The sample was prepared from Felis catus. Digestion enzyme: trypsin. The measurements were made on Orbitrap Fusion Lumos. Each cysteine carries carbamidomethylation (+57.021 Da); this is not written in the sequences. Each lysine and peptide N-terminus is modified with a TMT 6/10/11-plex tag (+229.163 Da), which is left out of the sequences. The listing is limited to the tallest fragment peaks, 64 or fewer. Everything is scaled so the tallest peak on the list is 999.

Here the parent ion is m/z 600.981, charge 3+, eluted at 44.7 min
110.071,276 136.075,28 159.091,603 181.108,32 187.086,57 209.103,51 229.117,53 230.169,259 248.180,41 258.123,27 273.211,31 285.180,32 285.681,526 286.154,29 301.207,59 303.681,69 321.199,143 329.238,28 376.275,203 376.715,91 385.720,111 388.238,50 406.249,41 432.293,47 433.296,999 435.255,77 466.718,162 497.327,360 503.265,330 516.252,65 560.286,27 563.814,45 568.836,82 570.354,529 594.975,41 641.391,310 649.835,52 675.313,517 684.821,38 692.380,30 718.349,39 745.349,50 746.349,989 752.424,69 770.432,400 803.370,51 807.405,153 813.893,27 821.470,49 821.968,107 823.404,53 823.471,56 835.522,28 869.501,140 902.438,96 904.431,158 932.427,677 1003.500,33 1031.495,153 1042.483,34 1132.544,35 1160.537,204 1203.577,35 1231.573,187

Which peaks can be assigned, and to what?
110.07 = Imm-H, 159.09 = Imm-W, 181.11 = int(AH-28), 209.10 = int(AH), 229.12 = int(VE), 230.17 = tag ion, 258.12 = int(AW), 273.21 = a1, 285.68 = y3^2, 286.15 = int(WV), 301.21 = b1, 321.20 = y4^2, 376.28 = y1, 376.72 = y5-18^2, 385.72 = y5^2, 388.24 = b2, 433.30 = y2, 435.26 = y6^2, 503.27 = b3, 560.29 = b4, 563.81 = y8^2, 570.35 = y3, 594.98 = parent-18^3, 641.39 = y4, 649.84 = y10^2, 675.31 = b5, 684.82 = b11^2, 718.35 = a6, 746.35 = b6, 752.42 = y5-18, 770.43 = y5, 869.50 = y6, 904.43 = a7, 932.43 = b7, 1003.50 = a8, 1031.50 = b8, 1132.54 = a9, 1160.54 = b9, 1203.58 = a10, 1231.57 = b10

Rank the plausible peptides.
ASN[Deamidated]GDAWVEAHGK 0.99